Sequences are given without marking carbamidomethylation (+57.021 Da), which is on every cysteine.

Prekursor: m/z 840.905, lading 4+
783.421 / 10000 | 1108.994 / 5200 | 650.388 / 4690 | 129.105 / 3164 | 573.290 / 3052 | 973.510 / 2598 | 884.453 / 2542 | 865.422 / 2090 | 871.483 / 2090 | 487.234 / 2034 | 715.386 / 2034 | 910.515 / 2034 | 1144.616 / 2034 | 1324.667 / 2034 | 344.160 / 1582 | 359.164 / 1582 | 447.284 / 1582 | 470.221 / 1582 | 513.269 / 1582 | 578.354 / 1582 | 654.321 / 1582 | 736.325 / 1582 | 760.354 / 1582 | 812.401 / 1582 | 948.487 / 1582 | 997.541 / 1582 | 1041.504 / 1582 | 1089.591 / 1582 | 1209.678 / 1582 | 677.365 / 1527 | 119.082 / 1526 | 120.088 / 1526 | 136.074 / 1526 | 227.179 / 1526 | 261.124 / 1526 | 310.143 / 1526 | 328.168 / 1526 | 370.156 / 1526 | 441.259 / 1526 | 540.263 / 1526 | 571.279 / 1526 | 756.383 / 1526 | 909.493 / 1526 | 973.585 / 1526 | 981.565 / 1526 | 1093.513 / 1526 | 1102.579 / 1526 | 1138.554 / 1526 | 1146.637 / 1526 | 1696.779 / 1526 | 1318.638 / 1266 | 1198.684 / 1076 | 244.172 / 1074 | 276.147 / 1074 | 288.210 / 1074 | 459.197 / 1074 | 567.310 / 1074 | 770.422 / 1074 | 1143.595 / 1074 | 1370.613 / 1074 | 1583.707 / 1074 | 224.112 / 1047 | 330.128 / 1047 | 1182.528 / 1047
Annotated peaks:
783.42 → y7
997.54 → y9 +LT
1144.62 → y10 +F
573.29 → b5
1108.99 → b19(2+)
1182.53 → b20(2+) +F
330.13 → EEA internal
540.26 → PLEEA internal
136.07 → Imm-Y
Proposed sequence: IDKTDYMVGSYGPRPDEYEFLTPLEEAPK
Match confidence: tentative, 60%
Observed mass: 3359.591 Da

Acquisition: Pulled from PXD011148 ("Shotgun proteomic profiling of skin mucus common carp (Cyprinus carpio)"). Organism of origin: Cyprinus carpio. The sample: material: skin mucus; treatment: Ichthyophthirius multifiliis exposure by cohabitation; time: 1 day post-exposure; group: exposed 1 day. Peptides were produced with trypsin as the protease. The peptides were measured on TripleTOF 5600.